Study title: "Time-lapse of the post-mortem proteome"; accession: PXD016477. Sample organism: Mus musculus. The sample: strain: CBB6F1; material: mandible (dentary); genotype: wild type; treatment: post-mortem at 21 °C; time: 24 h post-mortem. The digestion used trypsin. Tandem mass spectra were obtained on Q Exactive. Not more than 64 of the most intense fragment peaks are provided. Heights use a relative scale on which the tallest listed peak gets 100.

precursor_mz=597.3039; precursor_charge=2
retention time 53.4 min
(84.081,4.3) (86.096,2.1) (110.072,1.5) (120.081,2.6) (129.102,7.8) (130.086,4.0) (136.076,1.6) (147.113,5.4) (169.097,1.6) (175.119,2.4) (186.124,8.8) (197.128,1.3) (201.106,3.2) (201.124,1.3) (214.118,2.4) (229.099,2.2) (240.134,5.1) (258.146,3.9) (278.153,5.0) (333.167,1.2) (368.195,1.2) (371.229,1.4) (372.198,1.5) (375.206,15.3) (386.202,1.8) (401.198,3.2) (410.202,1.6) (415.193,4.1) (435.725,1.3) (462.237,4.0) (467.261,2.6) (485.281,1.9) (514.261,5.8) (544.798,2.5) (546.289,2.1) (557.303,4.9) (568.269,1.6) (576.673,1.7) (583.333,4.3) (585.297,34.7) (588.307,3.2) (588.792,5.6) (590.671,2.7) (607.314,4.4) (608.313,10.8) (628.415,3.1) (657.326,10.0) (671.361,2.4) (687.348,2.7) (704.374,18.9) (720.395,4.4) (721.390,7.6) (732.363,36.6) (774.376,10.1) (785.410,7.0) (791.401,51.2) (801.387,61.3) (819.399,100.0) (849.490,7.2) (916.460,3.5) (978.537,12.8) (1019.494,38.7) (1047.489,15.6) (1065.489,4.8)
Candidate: REEVAFSPMK - almost certain
Modified residues: none
Error: +1.8 ppm
Backbone bonds with an ion: 7 of 9
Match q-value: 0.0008
Order not fixed by the main ion series: R1-E3
Peak labels: [(84.081, "immonium K-NH3"), (120.081, "immonium F"), (129.102, "y_1-H2O"), (130.086, "y_1-NH3"), (147.113, "y_1"), (201.106, "PM-CO internal"), (229.099, "PM internal"), (278.153, "y_2"), (375.206, "y_3"), (401.198, "b_7-H2O^2"), (410.202, "b_7^2"), (415.193, "b_3"), (462.237, "y_4"), (514.261, "b_4"), (557.303, "a_5"), (568.269, "b_5-NH3"), (585.297, "b_5"), (588.792, "precursor-NH3^2"), (704.374, "a_6"), (732.363, "b_6"), (791.401, "a_7"), (801.387, "b_7-H2O"), (819.399, "b_7"), (916.460, "b_8"), (1019.494, "y_9-H2O"), (1047.489, "b_9")]